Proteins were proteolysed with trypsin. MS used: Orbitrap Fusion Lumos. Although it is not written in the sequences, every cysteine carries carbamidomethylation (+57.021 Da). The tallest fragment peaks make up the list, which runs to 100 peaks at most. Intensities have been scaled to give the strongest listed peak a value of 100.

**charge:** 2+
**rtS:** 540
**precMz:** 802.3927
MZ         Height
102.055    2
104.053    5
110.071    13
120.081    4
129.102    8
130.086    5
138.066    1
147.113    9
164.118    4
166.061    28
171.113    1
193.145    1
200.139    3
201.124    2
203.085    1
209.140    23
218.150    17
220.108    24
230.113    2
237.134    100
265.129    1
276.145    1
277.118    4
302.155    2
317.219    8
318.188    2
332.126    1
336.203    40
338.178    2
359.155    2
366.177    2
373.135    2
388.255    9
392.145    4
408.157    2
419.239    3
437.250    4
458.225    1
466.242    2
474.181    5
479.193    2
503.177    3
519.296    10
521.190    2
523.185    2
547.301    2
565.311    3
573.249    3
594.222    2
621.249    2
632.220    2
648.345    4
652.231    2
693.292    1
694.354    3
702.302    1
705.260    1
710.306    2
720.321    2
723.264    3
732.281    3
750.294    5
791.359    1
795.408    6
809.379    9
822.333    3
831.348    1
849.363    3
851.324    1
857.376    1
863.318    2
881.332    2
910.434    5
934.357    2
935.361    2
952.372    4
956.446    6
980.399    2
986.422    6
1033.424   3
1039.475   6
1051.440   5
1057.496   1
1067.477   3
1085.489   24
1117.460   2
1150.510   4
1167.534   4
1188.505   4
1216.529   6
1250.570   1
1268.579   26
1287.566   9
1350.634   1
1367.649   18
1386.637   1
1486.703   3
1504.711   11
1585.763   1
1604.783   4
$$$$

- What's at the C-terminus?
  K (lysine).

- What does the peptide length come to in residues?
  14 residues.

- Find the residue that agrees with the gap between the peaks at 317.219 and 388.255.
  Here the gap is 71.036, a match for alanine (A) with its residue mass of 71.037.

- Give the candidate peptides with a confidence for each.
  VHVTQEDFEMAVAK (99%)

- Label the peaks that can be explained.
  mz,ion
102.055,immonium E
104.053,immonium M
110.071,immonium H
120.081,immonium F
129.102,y1-H2O
130.086,y1-NH3
147.113,y1
171.113,AV internal
200.139,y2-H2O
201.124,y2-NH3
203.085,MA internal
209.140,a2
218.150,y2
230.113,TQ internal
237.134,b2
277.118,FE internal
302.155,MAV internal
317.219,y3
332.126,EMA internal
336.203,b3
359.155,TQE internal
373.135,QED internal
388.255,y4
392.145,EDF internal
408.157,FEM internal
419.239,b4-H2O
437.250,b4
458.225,VTQE internal
466.242,HVTQ internal
474.181,TQED internal
479.193,FEMA internal
519.296,y5
521.190,EDFE internal
523.185,DFEM internal
547.301,b5-H2O
565.311,b5
694.354,b6
795.408,y7
809.379,b7
910.434,y8
956.446,b8
1039.475,y9
1057.496,a9
1067.477,b9-H2O
1085.489,b9
1150.510,y10-NH3
1167.534,y10
1216.529,b10
1250.570,y11-H2O
1268.579,y11
1287.566,b11
1350.634,y12-NH3
1367.649,y12
1386.637,b12
1486.703,y13-H2O
1504.711,y13

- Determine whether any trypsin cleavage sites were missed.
  No missed sites.

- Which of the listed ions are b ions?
  b2, b3, b4, b5, b6, b7, b8, b9, b10, b11 and b12.

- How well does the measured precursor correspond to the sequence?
  That is an error of -0.2 ppm, since the calculated m/z is 802.3929.

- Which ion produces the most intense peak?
  m/z 237.134 is due to b2, that is, the first 2 residues (VH), charge 1+.